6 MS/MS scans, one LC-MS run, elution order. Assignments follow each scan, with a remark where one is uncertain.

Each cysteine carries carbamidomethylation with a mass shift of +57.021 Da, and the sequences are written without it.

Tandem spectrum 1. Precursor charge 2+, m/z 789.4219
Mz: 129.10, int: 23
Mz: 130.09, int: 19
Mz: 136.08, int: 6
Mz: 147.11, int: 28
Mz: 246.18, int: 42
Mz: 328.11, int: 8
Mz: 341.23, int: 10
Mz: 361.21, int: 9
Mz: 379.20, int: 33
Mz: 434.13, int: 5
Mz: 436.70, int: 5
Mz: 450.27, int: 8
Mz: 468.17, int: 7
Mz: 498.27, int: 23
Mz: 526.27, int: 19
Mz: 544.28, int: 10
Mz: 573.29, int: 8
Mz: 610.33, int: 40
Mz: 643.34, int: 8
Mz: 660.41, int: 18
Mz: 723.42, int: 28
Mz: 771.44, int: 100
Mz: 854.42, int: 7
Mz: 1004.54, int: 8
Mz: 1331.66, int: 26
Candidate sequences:
1. ALRPGDLPPSPDDVK selected as M+1	high
Share of listed intensity explained: 56%; Observed mass: 1576.829 Da (M+1 peak)
Peak assignments:
246.18 y2
610.33 b6
379.20 int PPSP
147.11 y1
723.42 b7
1331.66 b13
129.10 y1-H2O
130.09 y1-NH3
341.23 b3
361.21 y3
573.29 y5
328.11 int PDD
854.42 y8

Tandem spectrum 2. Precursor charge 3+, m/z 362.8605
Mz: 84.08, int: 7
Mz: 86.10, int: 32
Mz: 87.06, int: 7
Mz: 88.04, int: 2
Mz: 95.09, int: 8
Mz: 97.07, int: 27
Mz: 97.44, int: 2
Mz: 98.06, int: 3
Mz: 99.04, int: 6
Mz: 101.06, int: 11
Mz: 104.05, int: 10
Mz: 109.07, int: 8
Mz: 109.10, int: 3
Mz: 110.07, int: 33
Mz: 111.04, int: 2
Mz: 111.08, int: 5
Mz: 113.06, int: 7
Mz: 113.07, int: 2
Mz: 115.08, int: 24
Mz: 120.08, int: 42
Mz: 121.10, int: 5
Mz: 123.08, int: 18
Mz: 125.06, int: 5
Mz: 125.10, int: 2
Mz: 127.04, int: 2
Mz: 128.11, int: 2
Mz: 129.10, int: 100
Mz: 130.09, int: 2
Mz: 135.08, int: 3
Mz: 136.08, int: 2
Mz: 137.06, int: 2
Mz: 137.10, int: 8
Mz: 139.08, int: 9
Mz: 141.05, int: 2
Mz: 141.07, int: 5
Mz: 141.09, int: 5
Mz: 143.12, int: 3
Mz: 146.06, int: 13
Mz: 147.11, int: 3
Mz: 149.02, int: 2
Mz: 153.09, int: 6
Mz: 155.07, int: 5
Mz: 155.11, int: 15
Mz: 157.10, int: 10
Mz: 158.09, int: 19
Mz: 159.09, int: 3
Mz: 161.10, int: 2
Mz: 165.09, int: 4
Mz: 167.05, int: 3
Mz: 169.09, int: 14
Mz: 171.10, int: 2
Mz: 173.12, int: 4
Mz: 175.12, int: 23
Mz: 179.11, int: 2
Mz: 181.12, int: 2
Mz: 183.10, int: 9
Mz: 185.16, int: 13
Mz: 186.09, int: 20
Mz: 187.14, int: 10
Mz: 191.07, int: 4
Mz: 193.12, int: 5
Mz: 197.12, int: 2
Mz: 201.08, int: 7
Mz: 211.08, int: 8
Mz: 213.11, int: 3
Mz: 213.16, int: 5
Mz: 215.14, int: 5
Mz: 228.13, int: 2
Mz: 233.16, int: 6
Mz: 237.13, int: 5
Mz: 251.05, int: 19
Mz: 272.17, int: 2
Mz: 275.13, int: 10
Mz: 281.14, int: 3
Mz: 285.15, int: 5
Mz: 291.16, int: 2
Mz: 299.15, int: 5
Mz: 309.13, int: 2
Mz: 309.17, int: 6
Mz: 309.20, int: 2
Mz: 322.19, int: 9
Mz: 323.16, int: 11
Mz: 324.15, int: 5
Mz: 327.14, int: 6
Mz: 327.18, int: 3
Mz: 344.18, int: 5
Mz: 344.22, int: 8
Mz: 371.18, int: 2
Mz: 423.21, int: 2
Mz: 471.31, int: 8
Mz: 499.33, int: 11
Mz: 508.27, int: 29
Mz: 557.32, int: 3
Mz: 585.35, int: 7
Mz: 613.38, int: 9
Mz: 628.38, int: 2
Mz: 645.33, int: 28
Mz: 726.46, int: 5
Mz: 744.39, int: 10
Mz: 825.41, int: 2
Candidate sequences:
1. GVNAVHWFR selected as M+1	high
Share of listed intensity explained: 38%; Observed mass: 1085.560 Da (M+1 peak)
Peak assignments:
129.10 a2
120.08 F immonium
110.07 H immonium
508.27 y3
645.33 y4
175.12 y1
158.09 y1-NH3
323.16 y4^2+
157.10 b2
744.39 y5
322.19 y2
87.06 N immonium
285.15 int VNA
159.09 W immonium
423.21 int VHW

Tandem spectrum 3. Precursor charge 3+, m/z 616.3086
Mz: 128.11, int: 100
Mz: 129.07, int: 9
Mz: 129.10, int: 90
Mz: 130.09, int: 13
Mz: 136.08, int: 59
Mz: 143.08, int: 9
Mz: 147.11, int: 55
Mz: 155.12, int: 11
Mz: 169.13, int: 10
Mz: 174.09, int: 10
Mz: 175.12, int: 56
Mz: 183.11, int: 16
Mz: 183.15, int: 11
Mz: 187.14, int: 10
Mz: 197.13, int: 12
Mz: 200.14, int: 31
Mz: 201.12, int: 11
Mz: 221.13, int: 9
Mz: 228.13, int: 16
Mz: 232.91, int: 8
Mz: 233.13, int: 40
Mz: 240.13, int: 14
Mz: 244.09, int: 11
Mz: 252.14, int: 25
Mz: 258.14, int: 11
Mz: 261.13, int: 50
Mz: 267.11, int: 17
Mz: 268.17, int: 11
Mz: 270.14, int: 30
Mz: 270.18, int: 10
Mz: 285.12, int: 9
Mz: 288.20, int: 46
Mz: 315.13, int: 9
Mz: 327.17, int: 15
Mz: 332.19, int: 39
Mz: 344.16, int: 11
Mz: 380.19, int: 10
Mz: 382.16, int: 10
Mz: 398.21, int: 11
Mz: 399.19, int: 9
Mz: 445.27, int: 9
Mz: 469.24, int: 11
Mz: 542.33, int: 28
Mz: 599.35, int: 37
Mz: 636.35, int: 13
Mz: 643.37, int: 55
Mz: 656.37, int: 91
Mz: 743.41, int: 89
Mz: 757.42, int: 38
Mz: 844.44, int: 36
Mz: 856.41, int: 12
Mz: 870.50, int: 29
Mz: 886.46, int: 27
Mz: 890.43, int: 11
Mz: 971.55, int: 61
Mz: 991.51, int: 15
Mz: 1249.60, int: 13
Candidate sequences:
1. (ac)-LNEAKEEFTSGGPLGQK	fairly high
Precursor mass error: -3.7 ppm; Share of listed intensity explained: 51%; Observed mass: 1845.904 Da
Peak assignments:
128.11 a1
656.37 y7
129.10 y1-H2O
743.41 y8
147.11 y1
332.19 y3
599.35 y6
844.44 y9
200.14 int AK
270.14 b2
542.33 y5
252.14 b2-H2O
991.51 y10
1249.60 y12
130.09 y1-NH3
856.41 b7
244.09 int NE
258.14 y2-NH3
268.17 int GPL
382.16 b3-NH3
445.27 y4
399.19 b3
315.13 int NEA

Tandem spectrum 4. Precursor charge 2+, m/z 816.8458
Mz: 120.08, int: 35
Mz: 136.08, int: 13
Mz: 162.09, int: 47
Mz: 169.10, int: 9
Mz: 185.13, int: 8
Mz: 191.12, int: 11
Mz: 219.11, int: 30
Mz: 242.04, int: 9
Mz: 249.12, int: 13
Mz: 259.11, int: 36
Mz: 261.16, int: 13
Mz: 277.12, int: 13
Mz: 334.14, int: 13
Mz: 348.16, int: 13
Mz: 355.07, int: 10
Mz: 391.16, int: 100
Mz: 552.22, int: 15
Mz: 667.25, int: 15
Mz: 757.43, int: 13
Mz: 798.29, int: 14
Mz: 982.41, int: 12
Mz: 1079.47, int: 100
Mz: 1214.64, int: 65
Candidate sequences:
1. (ac)-FSGGYPALMDCMNK	fairly high
Precursor mass error: -0.7 ppm; Share of listed intensity explained: 75%; Observed mass: 1631.677 Da
Peak assignments:
391.16 b4
1079.47 y9
162.09 a1
259.11 b2-H2O
120.08 F immonium
552.22 y4
667.25 y5
798.29 y6
277.12 b2
136.08 Y immonium
261.16 y2
334.14 b3
249.12 a2
982.41 y8
169.10 int PA
185.13 int AL

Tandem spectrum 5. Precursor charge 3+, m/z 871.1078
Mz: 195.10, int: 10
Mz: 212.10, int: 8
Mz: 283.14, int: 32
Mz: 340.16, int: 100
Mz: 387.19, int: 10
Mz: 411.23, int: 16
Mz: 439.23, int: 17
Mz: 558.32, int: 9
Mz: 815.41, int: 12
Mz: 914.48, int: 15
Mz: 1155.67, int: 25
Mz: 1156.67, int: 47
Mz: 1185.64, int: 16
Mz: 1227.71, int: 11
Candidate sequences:
1. (+26)-AGGAGVPAFYTSTGYGTLVQEGGSPIK	low
Observed mass: 2610.302 Da
Peak assignments:
340.16 b5
283.14 b4
439.23 b6
411.23 a6
1185.64 y12
914.48 y9
815.41 y8
558.32 y6
212.10 b3

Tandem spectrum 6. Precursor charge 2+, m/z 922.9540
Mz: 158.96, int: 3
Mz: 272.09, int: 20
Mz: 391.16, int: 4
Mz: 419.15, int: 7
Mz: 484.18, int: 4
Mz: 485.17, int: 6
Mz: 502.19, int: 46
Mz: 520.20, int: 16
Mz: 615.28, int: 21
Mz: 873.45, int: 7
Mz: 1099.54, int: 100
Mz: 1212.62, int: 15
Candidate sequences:
1. (ac)-DNFTLIPEGVNGIEER	low
Observed mass: 1843.893 Da
Peak assignments:
1099.54 y10
502.19 b4-H2O
615.28 b5-H2O
272.09 b2
520.20 b4
1212.62 y11
873.45 y8
419.15 b3
391.16 a3

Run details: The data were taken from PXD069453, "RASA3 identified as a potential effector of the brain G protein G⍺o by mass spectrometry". The sample analysed here came from Mus musculus. The peptides come from proteins digested with trypsin. Instrument used: Q Exactive Plus.